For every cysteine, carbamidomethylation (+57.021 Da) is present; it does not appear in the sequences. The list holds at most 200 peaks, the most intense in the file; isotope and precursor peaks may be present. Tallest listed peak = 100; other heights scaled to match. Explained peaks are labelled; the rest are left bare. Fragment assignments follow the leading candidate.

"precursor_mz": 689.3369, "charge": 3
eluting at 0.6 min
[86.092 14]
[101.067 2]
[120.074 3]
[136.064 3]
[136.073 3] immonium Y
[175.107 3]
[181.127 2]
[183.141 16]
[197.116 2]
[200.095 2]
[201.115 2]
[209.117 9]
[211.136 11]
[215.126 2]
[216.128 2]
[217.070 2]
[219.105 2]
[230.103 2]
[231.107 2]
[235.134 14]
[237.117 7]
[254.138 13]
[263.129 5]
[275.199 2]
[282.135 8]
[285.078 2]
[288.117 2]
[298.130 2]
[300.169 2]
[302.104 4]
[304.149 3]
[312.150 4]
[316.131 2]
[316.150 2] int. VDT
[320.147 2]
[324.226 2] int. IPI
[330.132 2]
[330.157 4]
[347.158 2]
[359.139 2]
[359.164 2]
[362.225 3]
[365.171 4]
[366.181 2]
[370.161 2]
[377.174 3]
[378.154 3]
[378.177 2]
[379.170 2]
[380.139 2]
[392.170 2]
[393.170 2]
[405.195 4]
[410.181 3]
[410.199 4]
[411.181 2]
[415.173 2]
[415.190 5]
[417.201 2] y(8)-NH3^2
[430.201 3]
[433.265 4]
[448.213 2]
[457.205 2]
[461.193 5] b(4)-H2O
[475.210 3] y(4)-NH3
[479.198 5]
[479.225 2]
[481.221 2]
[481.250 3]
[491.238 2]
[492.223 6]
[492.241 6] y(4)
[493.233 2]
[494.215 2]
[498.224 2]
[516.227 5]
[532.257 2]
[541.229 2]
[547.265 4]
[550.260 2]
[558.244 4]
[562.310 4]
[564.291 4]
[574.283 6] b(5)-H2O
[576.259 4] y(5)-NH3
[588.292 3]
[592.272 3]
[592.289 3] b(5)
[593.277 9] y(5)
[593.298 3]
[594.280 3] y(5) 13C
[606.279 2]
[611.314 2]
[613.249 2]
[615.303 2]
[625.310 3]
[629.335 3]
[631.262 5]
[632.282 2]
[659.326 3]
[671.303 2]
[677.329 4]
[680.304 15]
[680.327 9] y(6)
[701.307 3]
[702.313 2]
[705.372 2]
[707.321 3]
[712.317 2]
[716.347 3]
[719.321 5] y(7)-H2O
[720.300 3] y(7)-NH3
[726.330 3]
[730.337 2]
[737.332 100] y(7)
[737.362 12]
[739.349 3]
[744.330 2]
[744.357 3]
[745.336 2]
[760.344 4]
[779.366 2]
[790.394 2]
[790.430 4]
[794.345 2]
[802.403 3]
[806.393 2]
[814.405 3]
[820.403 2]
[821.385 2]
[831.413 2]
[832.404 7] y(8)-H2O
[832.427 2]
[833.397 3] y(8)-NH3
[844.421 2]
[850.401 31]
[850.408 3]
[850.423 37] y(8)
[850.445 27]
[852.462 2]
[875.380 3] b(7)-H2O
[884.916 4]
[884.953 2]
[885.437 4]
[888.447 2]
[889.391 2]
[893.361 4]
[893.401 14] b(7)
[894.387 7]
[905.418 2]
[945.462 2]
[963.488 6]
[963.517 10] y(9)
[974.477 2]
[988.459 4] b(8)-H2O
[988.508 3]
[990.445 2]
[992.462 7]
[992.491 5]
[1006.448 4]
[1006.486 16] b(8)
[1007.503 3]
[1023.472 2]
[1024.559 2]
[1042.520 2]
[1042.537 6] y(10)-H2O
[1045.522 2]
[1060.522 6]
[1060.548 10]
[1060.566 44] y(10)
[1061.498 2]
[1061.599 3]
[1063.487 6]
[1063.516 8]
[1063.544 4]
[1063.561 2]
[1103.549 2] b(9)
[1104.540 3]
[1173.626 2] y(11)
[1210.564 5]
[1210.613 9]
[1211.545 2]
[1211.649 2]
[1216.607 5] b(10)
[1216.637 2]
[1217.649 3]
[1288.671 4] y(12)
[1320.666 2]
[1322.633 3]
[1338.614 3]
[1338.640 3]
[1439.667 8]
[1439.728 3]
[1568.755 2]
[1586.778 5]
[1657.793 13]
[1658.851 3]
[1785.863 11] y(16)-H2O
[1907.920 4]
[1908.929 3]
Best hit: YVDTLWDIPIIGSTSTER [very strong, 99%]
Mods: none
Chemical formula: C93H144N22O31
Monoisotopic mass: 2065.0368 Da
Explained intensity: 34%
Cleavages seen: 10 of 17
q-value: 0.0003
Observed mass: 2064.989 Da
Stretches of unproven order: Y1-L5, S15-R18

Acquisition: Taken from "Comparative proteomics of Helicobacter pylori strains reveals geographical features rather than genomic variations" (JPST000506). Recorded for this sample: organism: Helicobacter pylori. Proteins were subjected to digestion with trypsin.